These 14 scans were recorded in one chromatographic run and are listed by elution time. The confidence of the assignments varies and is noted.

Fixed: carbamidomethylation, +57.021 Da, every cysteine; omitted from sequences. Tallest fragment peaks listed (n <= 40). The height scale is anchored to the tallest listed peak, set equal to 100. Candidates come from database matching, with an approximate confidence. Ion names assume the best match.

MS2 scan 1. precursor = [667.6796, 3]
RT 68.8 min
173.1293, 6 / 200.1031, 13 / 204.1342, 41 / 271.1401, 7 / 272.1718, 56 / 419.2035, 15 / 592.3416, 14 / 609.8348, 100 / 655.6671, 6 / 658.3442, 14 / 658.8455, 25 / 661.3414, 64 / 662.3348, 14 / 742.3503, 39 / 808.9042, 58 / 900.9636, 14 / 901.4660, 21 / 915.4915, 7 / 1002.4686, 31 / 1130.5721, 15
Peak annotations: y7++ = 419.2035; y15++ = 808.9042; y17++ +AL = 900.9636; b2+ +QA = 200.1031; b3+ +A = 271.1401; precursor-H2O+++ = 661.3414; y17++ 13C = 901.4660
Shortlist:
* QAALGAGLDKHTTCTTLNK isolated at M+1 | 60%
* other | 40%

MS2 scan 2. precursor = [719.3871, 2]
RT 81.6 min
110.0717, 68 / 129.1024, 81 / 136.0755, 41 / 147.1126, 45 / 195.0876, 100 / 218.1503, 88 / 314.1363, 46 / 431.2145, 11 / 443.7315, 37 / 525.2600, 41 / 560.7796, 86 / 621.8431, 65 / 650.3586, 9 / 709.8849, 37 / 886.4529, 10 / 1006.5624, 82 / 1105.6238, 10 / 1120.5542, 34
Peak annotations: y1+ +K = 147.1126; y2+ +A = 218.1503; y10+ = 1006.5624; y11+ +V = 1105.6238; y12++ +H = 621.8431; y13++ +G = 650.3586; b2+ +HG = 195.0876; b4+ +HV = 431.2145; b9+ = 886.4529; b9++ = 443.7315; b10++ +Y = 525.2600; b11+ +A = 1120.5542; b11++ = 560.7796; y1-H2O+ = 129.1024; b3-H2O+ = 314.1363; precursor-H2O++ = 709.8849; imm. H = 110.0717; imm. Y = 136.0755
Shortlist:
* HGHVGEGLVYAVAK isolated at M+1 | 99%

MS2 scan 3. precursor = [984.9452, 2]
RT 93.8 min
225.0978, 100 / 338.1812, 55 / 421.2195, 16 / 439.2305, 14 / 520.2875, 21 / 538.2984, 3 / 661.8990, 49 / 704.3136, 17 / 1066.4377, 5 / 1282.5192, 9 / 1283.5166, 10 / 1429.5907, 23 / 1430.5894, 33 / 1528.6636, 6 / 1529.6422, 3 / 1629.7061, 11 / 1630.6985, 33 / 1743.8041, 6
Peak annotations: y5+ = 704.3136; y8+ +TTC = 1066.4377; y10+ +TD = 1282.5192; y11+ +F = 1429.5907; y12+ +V = 1528.6636; y13+ +T = 1629.7061; b2+ +SH = 225.0978; b3+ +I = 338.1812; b4+ +T = 439.2305; b5+ +V = 538.2984; b4-H2O+ = 421.2195; b5-H2O+ = 520.2875; y10+ 13C = 1283.5166; y11+ 13C = 1430.5894; y13+ 13C = 1630.6985
Shortlist:
* SHITVFTDTTCPYCHK isolated at M+2 | 90%

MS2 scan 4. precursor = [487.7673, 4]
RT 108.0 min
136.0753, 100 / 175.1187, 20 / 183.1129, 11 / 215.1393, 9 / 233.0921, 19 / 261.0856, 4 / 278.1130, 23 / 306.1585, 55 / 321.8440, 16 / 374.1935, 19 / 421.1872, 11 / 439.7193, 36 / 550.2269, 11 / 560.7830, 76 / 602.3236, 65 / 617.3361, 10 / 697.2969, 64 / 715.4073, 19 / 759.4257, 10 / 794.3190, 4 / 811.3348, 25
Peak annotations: y1+ +R = 175.1187; y5+ = 602.3236; y6+ +I = 715.4073; b8++ = 439.7193; b10++ +IE = 560.7830; b10+++ = 374.1935
Shortlist:
* RRN[Deamidated]NAAHGIEIIGEQLR | 50%
* RRNN[Deamidated]AAHGIEIIGEQLR | 35%
* other | 15%
Positional isomers that this scan does not fully resolve.

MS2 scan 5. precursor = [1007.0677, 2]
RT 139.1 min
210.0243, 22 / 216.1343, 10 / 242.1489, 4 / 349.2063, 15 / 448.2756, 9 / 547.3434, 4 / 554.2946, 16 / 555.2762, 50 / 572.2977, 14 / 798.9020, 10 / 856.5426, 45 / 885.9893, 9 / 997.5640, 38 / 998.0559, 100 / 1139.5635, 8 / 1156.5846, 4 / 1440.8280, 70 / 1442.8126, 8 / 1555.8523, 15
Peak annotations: y3+ +TTK = 349.2063; y4+ +V = 448.2756; y5+ +V = 547.3434; y8+ +PVI = 856.5426; y14+ = 1440.8280; y15+ +D = 1555.8523; y17++ +SK = 885.9893; b2+ +QL = 242.1489; b5+ +SKD = 572.2977; b11+ = 1156.5846; b5-H2O+ = 554.2946; b5-NH3+ = 555.2762; b11-NH3+ = 1139.5635; precursor-H2O++ = 997.5640; precursor-NH3++ = 998.0559; SK internal = 216.1343
Shortlist:
* QLSKDPDTSAIPVIVVTTK isolated at M+1 | 90%

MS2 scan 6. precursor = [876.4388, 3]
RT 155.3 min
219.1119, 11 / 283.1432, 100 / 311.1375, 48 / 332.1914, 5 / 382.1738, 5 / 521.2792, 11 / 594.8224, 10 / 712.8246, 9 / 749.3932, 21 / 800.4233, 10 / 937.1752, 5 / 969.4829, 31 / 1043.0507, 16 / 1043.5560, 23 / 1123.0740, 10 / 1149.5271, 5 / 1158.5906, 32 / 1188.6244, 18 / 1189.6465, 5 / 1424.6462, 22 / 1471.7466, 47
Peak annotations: y10+ = 1188.6244; y10++ = 594.8224; y13+ +PAD = 1471.7466; y14++ +K = 800.4233; y19++ = 1043.0507; y20++ +C = 1123.0740; y21++ +A = 1158.5906; b2+ +FY = 311.1375; b3+ +A = 382.1738; a2+ = 283.1432; y19++ 13C = 1043.5560
Shortlist:
* FYACGESIVKPADGPVEHFYIVK isolated at M+1 | 90%

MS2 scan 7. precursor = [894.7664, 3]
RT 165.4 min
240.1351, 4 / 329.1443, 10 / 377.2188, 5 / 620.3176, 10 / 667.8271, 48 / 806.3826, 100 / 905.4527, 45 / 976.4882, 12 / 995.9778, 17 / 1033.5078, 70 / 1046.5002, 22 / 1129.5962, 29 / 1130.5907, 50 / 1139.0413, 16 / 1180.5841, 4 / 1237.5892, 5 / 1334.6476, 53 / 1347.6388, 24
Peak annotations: y6+ = 620.3176; y8+ +GE = 806.3826; y9+ +V = 905.4527; y10+ +A = 976.4882; y11+ +G = 1033.5078; y12+ +F = 1180.5841; y13+ +G = 1237.5892; y14+ +P = 1334.6476; y14++ = 667.8271; y20++ = 995.9778; y21++ +T = 1046.5002; y23++ +GQ = 1139.0413; b13+ = 1347.6388; b3-H2O+ = 240.1351
Shortlist:
* LSGFGQTGPMKDQPGFGAVGESMGGLR isolated at M+1 | 90%

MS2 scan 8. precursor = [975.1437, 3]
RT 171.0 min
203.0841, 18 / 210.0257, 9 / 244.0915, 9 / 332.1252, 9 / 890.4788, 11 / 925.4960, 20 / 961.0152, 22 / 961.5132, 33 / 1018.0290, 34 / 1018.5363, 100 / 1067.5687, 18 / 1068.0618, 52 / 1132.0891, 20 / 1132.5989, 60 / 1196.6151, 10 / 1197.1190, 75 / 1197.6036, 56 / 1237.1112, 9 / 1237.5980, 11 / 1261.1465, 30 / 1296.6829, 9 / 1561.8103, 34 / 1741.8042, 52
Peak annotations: y17++ = 925.4960; y18++ +A = 961.0152; y19++ +N[Deamidated] = 1018.5363; y20++ +V = 1068.0618; y21++ +E = 1132.5989; y22++ +E = 1197.1190; y23++ +Q = 1261.1465; b2+ +MA = 203.0841; b3+ +E = 332.1252; y18++ 13C = 961.5132
Shortlist:
* MAEAQEEVN[Deamidated]AAGFYQRPIAETSAVLAR | 60%
* MAEAQ[Deamidated]EEVNAAGFYQRPIAETSAVLAR | 20%
* other | 20%
Positional isomers that this scan does not fully resolve.

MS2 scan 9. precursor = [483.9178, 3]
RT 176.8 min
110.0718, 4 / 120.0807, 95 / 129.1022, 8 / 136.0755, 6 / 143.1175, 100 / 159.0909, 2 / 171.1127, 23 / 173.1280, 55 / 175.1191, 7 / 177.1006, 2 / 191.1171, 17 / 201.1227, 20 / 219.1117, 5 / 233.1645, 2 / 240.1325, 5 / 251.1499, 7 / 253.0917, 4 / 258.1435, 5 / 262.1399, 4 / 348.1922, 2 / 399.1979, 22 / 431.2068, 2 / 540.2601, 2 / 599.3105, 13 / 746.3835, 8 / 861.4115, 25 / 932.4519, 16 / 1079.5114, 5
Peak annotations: y2+ +DK = 262.1399; y3+ +H = 399.1979; y5+ +TV = 599.3105; y6+ +F = 746.3835; y7+ +N[Deamidated] = 861.4115; y7++ = 431.2068; y8+ +A = 932.4519; y9+ +F = 1079.5114; y9++ = 540.2601; b2+ +GL = 171.1127; b3+ +S = 258.1435; y1-H2O+ = 129.1022; b3-H2O+ = 240.1325; a2+ = 143.1175; LS-CO internal = 173.1280; FA-CO internal = 191.1171; LS internal = 201.1227; FA internal = 219.1117; HD internal = 253.0917; SLF internal = 348.1922; imm. H = 110.0718; imm. F = 120.0807
Shortlist:
* GLSLFAN[Deamidated]FTVHDK | 99%

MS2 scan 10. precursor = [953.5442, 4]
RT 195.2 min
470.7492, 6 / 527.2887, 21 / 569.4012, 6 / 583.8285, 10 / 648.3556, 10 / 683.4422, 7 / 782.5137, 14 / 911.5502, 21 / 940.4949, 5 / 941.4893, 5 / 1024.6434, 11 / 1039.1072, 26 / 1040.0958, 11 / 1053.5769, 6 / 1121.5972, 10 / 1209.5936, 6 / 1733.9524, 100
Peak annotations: y7+ = 940.4949; y7++ = 470.7492; y8+ +L = 1053.5769; y8++ = 527.2887
Shortlist:
* QPLGLVM[Oxidation]VGGLLVSQVLTLFTTPVIYLYFDRLAR isolated at M+2 | 60%
* other | 40%

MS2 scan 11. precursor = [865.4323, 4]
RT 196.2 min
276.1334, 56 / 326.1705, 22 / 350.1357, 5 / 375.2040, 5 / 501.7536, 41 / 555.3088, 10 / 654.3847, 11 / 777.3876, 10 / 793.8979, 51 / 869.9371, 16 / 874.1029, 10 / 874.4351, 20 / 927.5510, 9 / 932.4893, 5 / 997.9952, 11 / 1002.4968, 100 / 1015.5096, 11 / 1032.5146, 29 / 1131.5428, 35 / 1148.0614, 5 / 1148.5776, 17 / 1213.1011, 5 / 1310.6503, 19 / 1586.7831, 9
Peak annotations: y9+ = 927.5510; y17++ = 932.4893; y18++ +M = 997.9952; y22++ = 1148.0614; y25++ +PVE = 1310.6503; y25+++ = 874.1029; b2+ +FQ = 276.1334; b3+ +V = 375.2040; b9-H2O+ = 1015.5096; PVE internal = 326.1705; YGE internal = 350.1357; y25+++ 13C = 874.4351
Shortlist:
* FQVYGELPVEGGSVMLVDDYGHHPTEVAAVIK isolated at M+2 | 55%
* other | 45%

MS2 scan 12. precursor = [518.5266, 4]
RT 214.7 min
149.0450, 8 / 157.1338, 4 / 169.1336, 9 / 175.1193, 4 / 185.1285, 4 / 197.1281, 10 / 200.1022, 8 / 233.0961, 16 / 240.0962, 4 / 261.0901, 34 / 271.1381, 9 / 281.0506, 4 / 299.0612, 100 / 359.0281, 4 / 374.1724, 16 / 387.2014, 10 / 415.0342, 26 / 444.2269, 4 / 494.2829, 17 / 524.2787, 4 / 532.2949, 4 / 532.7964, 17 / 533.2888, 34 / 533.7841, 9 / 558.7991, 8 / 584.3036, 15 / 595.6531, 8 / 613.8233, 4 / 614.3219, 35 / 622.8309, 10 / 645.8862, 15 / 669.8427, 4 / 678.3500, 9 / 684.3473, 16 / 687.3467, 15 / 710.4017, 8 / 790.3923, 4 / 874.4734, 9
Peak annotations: y1+ +R = 175.1193; y8+ = 874.4734; y9++ +L = 494.2829; y10++ +E = 558.7991; y11++ +Q = 622.8309; y12++ +E = 687.3467; b2+ +AQ = 200.1022; b3+ +A = 271.1381; b6+ +LAE = 584.3036; y11-H2O++ = 613.8233; y11-NH3++ = 614.3219; y12-H2O++ = 678.3500; b15-NH3++ = 790.3923
Shortlist:
* AQALAEIEQELNSAKDALR isolated at M+1 | 99%

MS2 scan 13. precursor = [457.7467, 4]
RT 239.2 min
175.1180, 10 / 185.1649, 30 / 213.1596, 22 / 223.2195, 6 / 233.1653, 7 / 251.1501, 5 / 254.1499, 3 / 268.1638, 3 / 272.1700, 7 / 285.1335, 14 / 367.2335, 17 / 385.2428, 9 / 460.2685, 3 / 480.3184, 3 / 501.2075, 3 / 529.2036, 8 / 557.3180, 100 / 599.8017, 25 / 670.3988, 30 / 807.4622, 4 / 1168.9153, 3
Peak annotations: y1+ +R = 175.1180; y3+ +WV = 460.2685; y4+ +P = 557.3180; y5+ +I = 670.3988; y6+ +H = 807.4622; y9++ +DEF = 599.8017; b2+ +LV = 213.1596; b4+ +AT = 385.2428; b4-H2O+ = 367.2335; b5-H2O+ = 480.3184; a2+ = 185.1649; HI internal = 251.1501; FH internal = 285.1335; DEFH internal = 529.2036
Shortlist:
* LVATLMDEFHIPWVR isolated at M+1 | 99%

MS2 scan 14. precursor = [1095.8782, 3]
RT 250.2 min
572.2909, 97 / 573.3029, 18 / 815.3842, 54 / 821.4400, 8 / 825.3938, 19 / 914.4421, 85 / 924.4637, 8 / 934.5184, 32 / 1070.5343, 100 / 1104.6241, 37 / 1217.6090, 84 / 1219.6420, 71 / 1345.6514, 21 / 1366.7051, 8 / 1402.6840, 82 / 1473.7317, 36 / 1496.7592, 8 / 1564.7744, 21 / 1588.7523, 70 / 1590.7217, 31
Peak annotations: y4+ = 572.2909; y6+ +NE = 815.3842; y7+ +V = 914.4421; y9+ +GV = 1070.5343; y10+ +F = 1217.6090; y12+ +GA = 1345.6514; y13+ +G = 1402.6840; y14+ +A = 1473.7317; y15+ +D = 1588.7523; b7+ = 821.4400; b8+ +L = 934.5184; b10+ +GL = 1104.6241; b11+ +D = 1219.6420; b12+ +F = 1366.7051; b14-H2O+ = 1564.7744
Shortlist:
* ALWIAHELGLDFESIDAGGAFGVVNEPHYR isolated at M+2 | 90%

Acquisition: The material is from Pseudomonas putida KT2440. The sample: strain: PaW85 (KT2440 isogenic); material: whole cells; genotype: wild type; medium: M9 glucose + casamino acids; time: mid-log phase. Digestion: trypsin. MS used: LTQ Orbitrap XL.